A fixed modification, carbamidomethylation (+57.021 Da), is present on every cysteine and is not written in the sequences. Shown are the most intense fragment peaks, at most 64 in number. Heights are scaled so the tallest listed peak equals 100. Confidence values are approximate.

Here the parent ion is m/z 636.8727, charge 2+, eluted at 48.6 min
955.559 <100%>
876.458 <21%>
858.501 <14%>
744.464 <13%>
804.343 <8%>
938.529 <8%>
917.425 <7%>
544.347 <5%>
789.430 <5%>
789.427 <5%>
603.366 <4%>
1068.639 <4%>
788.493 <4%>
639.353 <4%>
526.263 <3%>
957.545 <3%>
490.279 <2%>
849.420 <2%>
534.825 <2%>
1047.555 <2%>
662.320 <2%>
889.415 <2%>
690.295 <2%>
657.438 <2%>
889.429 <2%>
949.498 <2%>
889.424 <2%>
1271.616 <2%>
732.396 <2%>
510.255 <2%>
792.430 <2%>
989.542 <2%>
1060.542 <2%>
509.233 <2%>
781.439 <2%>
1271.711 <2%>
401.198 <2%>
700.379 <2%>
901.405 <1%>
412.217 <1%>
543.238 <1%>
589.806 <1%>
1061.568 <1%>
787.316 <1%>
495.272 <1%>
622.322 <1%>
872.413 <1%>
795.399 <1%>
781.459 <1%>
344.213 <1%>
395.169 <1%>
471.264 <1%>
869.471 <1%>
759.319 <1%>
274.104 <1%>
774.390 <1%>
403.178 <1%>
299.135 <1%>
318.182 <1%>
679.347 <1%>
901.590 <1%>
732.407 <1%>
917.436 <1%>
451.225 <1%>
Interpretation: GFIPNSINIGLK
Match probability: 99%
Mods: none; Error: +5.6 ppm; Explained intensity: 55%; Bonds covered: 6 of 11; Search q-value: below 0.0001; Measured neutral mass: 1271.731 Da; Stretches of unproven order: G1-F2, N8-K12
Interpreted peaks: 299.135 is internal PNS | 318.182 is b3+ | 412.217 is internal IPNS | 526.263 is internal PNSIN | 534.825 is y10++ | 544.347 is y5+ | 657.438 is y6+ | 744.464 is y7+ | 858.501 is y8+ | 938.529 is y9-NH3+ | 955.559 is y9+ | 1068.639 is y10+
Another precursor seems to contribute: AYGHNFNLLSGEIFPAR (3+, m/z 635.99): 490.279 is y4+ | 603.366 is y5+ | 732.407 is y6+ | 789.427 is y7+ | 804.343 is b7+ | 876.458 is y8+ | 917.425 is b8+ | 989.542 is y9+

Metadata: Species: Chryseobacterium nematophagum. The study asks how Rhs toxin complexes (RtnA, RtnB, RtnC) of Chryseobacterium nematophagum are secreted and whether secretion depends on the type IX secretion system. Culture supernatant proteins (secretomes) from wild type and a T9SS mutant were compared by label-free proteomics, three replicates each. Conditions of this sample: material: culture supernatant (secreted proteins); genotype: wild type; time: overnight culture; extract: TCA precipitation. Digestion protease: trypsin. Acquisition was done on timsTOF HT.